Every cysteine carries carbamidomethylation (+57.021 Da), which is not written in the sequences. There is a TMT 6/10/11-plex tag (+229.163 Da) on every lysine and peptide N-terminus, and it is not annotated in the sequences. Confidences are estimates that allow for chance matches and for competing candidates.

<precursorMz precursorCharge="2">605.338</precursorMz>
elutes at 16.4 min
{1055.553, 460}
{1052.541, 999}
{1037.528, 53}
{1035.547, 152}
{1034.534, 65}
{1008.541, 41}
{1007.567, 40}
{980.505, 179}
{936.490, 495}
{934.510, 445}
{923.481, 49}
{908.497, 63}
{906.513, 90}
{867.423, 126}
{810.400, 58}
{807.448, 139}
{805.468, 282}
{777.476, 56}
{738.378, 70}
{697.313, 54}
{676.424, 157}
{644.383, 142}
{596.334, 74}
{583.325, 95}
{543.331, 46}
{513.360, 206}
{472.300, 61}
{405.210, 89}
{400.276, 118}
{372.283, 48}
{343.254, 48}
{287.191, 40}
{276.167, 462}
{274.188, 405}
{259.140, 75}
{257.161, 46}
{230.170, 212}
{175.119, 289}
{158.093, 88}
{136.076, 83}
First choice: LEATYEVR (confident, 99%)
Modifications: only the fixed ones
Formula: C51[13C]4H89N12[15N]O17
Theoretical neutral mass: 1208.6604 Da
Explained intensity: 38%
Backbone bonds with an ion: 7 of 7
Protein: Intron-binding protein aquarius (CHLRE_06g300750v5, A0A2K3DR41)
Position in protein: 824-831
Precursor neutral mass: 1208.661 Da
Residues whose order the peaks leave open: none
Peaks accounted for: y1 (175.119), y2 (274.188), y6 (738.378), y7 (867.423), b1 (343.254), b2 (472.300), b3 (543.331), b4 (644.383), b5 (807.448), b6 (936.490), b7 (1035.547), y1-NH3 (158.093), y2-NH3 (257.161), a6 (908.497), a7 (1007.567), parent-H2O²⁺ (596.334), Y immonium (136.076), whole tag (230.170)

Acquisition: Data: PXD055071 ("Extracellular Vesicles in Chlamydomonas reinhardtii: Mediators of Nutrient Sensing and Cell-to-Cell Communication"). The sample originates from Chlamydomonas reinhardtii. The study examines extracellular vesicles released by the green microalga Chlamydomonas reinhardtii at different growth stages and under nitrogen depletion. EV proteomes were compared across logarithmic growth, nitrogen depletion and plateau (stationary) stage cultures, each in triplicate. The sample: material: extracellular vesicles from culture medium. Digestion: trypsin. The measurements used Orbitrap Fusion as the mass spectrometer and HCD for fragmentation.